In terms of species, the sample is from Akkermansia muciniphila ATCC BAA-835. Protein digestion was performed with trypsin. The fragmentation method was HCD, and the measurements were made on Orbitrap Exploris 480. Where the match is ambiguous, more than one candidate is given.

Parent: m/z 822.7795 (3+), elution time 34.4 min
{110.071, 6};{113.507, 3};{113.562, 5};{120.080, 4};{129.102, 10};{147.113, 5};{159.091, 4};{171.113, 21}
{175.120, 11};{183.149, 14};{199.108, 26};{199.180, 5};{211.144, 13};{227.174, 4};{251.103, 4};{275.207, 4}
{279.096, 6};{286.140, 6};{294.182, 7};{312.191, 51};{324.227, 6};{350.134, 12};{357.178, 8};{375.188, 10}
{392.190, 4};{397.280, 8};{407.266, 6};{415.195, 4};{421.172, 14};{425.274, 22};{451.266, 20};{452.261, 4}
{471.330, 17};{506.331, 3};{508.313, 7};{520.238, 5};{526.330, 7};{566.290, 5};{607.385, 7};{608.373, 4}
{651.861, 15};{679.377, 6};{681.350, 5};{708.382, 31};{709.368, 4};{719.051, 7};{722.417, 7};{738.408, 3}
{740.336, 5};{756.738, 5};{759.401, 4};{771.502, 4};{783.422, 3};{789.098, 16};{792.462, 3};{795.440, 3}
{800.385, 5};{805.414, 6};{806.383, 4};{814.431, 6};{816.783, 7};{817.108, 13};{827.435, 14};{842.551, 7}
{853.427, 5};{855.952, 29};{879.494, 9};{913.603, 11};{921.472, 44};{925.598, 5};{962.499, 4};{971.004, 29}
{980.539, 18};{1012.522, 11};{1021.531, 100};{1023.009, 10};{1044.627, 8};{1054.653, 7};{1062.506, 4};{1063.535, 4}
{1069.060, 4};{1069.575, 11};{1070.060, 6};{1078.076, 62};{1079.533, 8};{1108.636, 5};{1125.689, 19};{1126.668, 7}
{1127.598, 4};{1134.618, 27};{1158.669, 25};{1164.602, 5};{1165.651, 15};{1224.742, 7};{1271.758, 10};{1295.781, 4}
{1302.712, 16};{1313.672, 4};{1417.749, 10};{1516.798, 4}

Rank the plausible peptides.
TPIITVMGHVDHGKTSLLDYIR
Estimated probability: 99%
Also possible: none found

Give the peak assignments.
110.071 is imm. H | 171.113 is a2 | 175.120 is y1 | 183.149 is internal PI-28 | 199.108 is b2 | 199.180 is internal II-28 | 211.144 is internal PI | 227.174 is internal II | 294.182 is b3-18 | 312.191 is b3 | 324.227 is internal PII | 397.280 is a4 | 407.266 is b4-18 | 425.274 is b4 | 451.266 is y3 | 508.313 is b5-18 | 526.330 is b5 | 566.290 is y4 | 607.385 is b6-18 | 651.861 is y11^2+ | 679.377 is y5 | 709.368 is y12^2+ | 719.051 is y19^3+ | 738.408 is b7-18 | 789.098 is y21^3+ | 792.462 is y6 | 795.440 is b8-18 | 816.783 is p-18^3+ | 817.108 is p-17^3+ | 827.435 is y14^2+ | 855.952 is y15^2+ | 879.494 is y7 | 921.472 is y16^2+ | 962.499 is y17-17^2+ | 971.004 is y17^2+ | 980.539 is y8 | 1012.522 is y18-18^2+ | 1021.531 is y18^2+ | 1069.060 is y19-18^2+ | 1069.575 is y19-17^2+ | 1078.076 is y19^2+ | 1108.636 is y9 | 1134.618 is y20^2+ | 1164.602 is b11 | 1165.651 is y10 | 1302.712 is y11 | 1417.749 is y12 | 1516.798 is y13
Further peaks fit a co-eluting peptide: DYAAVAELDIIPVKK [z=2] - 147.113 is y1 | 275.207 is y2 | 279.096 is b2 | 350.134 is b3 | 421.172 is b4 | 471.330 is y4 | 520.238 is b5 | 1054.653 is y9 | 1125.689 is y10